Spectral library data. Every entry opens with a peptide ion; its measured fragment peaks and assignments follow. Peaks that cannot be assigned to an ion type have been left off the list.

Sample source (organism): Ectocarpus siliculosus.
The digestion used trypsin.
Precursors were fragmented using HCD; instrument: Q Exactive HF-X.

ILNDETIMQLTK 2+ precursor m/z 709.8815
101.072 / 25 imm(Q)
102.056 / 13 imm(E)
129.103 / 35 y1-H2O
130.087 / 11 y1-NH3
147.113 / 18 y1
199.181 / 100 a2
227.176 / 40 b2
248.161 / 12 y2
343.161 / 7 int LND
359.120 / 6 int NDE
361.247 / 10 y3
489.306 / 13 y4
620.345 / 27 y5
733.427 / 17 y6
834.479 / 21 y7
963.517 / 14 y8
1078.553 / 17 y9
1192.589 / 45 y10
1305.676 / 8 y11
Certainty: 99%

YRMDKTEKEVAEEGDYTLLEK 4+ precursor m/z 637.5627
258.145 / 11 y2-H2O
276.156 / 14 y2
389.240 / 19 y3
502.323 / 23 y4
525.263 / 67 y9-H2O^2
566.239 / 13 b4
603.372 / 39 y5
640.818 / 13 b10^2
676.338 / 27 b11^2
740.858 / 27 b12^2
766.436 / 26 y6
805.382 / 12 b13^2
881.462 / 13 y7
891.404 / 23 b15^2
938.482 / 30 y8
1049.519 / 100 y9-H2O
Certainty: 99%

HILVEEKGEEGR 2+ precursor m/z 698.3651
102.056 / 2 imm(E)
110.072 / 33 imm(H)
175.120 / 10 y1
223.156 / 92 a2
227.175 / 3 int IL
232.141 / 10 y2
251.150 / 80 b2
346.224 / 25 b3-H2O
361.185 / 6 y3
364.234 / 18 b3
463.300 / 11 b4
486.260 / 2 int VEEK
547.243 / 10 y5
573.293 / 10 y10^2
592.347 / 6 b5
629.833 / 9 y11^2
675.343 / 9 y6
689.362 / 8 parent-H2O^2
721.389 / 4 b6
804.388 / 11 y7
933.427 / 24 y8
1032.495 / 31 y9
1145.581 / 100 y10
1258.664 / 13 y11
Certainty: 99%

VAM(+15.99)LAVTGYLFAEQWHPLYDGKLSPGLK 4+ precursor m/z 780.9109
219.081 / 14 int AM(+15.99)
233.132 / 21 int M(+15.99)L-CO
261.126 / 27 int M(+15.99)L
318.148 / 45 b3
322.139 / 29 int TGY
332.163 / 41 int AM(+15.99)L
334.176 / 11 int GYL
403.201 / 13 int AM(+15.99)LA
414.271 / 38 y4
431.238 / 16 b4
435.223 / 11 int TGYL
438.271 / 11 b5-CH4SO
474.274 / 10 a5
501.303 / 16 y5
502.270 / 29 b5
644.371 / 19 y12^2
696.029 / 9 y18^3
712.899 / 17 y13^2
759.410 / 15 b8
799.501 / 17 y8
861.441 / 13 y15-NH3^2
869.961 / 10 y15^2
870.460 / 13 y15^2 13C
922.461 / 9 b9
925.975 / 11 y16-NH3^2
934.488 / 34 y16^2
961.486 / 10 y17-NH3^2
970.007 / 73 y17^2
1035.024 / 12 y18-NH3^2
1043.541 / 100 y18^2
1059.568 / 11 y10-H2O
1100.090 / 40 y19^2
1181.618 / 14 y20^2
1210.131 / 27 y21^2
1260.648 / 18 y22^2
1261.156 / 34 y22^2 13C
1287.736 / 72 y12
1424.809 / 15 y13
Certainty: 99%

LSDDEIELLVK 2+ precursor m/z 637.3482
102.055 / 18 imm(E)
129.102 / 100 y1-H2O
130.087 / 17 y1-NH3
147.113 / 42 y1
173.129 / 55 a2
183.114 / 12 b2-H2O
201.123 / 52 b2
246.179 / 15 y2
359.266 / 18 y3
601.396 / 18 y5
714.477 / 15 y6
958.545 / 13 y8
1073.577 / 34 y9
1160.603 / 41 y10
Certainty: 99%

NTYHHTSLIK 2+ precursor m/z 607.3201
84.081 / 25 imm(K-NH3)
86.097 / 54 imm(L/I)
110.072 / 40 imm(H)
129.103 / 56 y1-H2O
130.087 / 51 y1-NH3
136.076 / 32 imm(Y)
147.113 / 100 y1
188.103 / 29 a2
198.088 / 14 b2-H2O
216.098 / 36 b2
260.197 / 38 y2
301.129 / 9 int YH
361.151 / 9 b3-H2O
379.161 / 7 b3
412.178 / 23 b7-H2O^2
418.243 / 23 y7^2
421.179 / 20 b7^2
439.232 / 8 int HTSL
460.312 / 11 y4
468.720 / 14 b8-H2O^2
477.725 / 17 b8^2
488.227 / 8 a4
499.776 / 21 y8^2
516.221 / 19 b4
550.300 / 14 y9^2
561.362 / 24 y5
598.314 / 21 parent-H2O^2
598.809 / 39 parent-NH3^2
625.286 / 7 a5
653.277 / 11 b5
680.410 / 7 y6-H2O
698.419 / 48 y6
754.327 / 8 b6
823.349 / 12 b7-H2O
835.478 / 39 y7
841.358 / 16 b7
926.448 / 7 a8
936.434 / 23 b8-H2O
954.446 / 22 b8
998.542 / 15 y8
1067.524 / 13 b9
Certainty: 99%